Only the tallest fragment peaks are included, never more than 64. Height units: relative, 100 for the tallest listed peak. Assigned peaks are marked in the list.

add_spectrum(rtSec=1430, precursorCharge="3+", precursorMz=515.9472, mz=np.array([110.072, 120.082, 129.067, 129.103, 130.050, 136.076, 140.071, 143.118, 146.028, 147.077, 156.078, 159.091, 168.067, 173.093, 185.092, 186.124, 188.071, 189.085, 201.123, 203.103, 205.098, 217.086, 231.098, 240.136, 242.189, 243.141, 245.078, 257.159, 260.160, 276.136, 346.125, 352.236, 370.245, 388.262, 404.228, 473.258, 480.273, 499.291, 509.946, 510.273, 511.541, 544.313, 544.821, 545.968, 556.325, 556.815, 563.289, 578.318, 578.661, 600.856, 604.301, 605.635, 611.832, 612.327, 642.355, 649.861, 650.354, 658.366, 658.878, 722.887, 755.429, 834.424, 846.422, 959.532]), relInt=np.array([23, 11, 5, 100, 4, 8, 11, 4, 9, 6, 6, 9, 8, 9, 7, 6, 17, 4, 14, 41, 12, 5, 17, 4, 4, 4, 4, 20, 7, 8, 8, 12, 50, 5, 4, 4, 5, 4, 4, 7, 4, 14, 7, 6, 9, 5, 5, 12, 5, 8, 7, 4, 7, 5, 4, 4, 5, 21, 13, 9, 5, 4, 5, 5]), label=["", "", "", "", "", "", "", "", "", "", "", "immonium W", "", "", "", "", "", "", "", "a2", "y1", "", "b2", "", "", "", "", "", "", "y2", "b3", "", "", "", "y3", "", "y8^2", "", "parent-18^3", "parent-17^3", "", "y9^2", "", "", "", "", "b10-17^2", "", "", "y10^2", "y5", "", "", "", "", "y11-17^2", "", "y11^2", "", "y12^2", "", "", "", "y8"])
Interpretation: TEDIKLNKAEKAW [high]
Mods: none
Formula: C69H112N18O22
Monoisotopic mass: 1544.8199 Da
Precursor error: -0.1 ppm
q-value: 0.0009
Protein: Eukaryotic translation initiation factor 4 gamma 1 (EIF4G1, Q04637)
Location: 722-734
Protein's organism: Homo sapiens

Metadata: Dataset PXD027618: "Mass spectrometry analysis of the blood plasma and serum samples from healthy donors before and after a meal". The sample was sourced from Homo sapiens. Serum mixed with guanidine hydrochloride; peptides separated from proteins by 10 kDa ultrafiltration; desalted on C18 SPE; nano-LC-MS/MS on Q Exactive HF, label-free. Conditions of this sample: material: blood serum; clinical group: healthy; extract: endogenous peptides (below 10 kDa ultrafiltrate, C18 desalted). The peptides were not produced by a protease digestion step. Recorded on Q Exactive HF.